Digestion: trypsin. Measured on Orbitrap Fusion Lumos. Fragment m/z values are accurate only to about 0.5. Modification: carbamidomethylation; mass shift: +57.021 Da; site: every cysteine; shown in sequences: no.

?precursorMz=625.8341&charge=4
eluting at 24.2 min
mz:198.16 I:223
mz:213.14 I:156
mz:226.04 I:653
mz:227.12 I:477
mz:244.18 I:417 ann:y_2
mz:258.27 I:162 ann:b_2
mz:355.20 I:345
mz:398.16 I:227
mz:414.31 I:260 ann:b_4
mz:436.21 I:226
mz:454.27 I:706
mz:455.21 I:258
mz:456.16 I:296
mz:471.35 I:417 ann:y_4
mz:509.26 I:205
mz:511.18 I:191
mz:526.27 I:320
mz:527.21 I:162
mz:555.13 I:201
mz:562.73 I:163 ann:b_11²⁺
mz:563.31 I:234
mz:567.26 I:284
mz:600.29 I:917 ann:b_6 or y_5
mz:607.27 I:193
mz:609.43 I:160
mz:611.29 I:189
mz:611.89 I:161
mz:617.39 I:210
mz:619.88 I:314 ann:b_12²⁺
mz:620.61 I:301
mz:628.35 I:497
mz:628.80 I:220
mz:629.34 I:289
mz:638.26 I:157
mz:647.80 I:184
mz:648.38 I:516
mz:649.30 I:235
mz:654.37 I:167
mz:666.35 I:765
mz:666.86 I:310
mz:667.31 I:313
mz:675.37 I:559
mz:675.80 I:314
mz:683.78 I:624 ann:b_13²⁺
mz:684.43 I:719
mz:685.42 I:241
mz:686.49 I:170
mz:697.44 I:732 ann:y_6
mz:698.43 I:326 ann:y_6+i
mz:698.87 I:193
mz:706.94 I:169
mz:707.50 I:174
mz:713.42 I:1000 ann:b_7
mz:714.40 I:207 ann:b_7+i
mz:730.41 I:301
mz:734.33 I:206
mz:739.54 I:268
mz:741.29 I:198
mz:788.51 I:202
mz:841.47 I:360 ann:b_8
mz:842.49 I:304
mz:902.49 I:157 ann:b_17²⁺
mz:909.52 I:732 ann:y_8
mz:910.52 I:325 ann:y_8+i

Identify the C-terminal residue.
Lysine, written K.

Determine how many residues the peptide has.
23 amino acid residues.

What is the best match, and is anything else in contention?
TRGVGELKPGENQPQPDPEKVPK
Estimated confidence: confident

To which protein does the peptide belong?
Uncharacterized protein (CHLRE_06g259850v5, A8HXM1), residues 66 to 88.

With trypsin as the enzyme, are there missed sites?
2, after R2 and K20.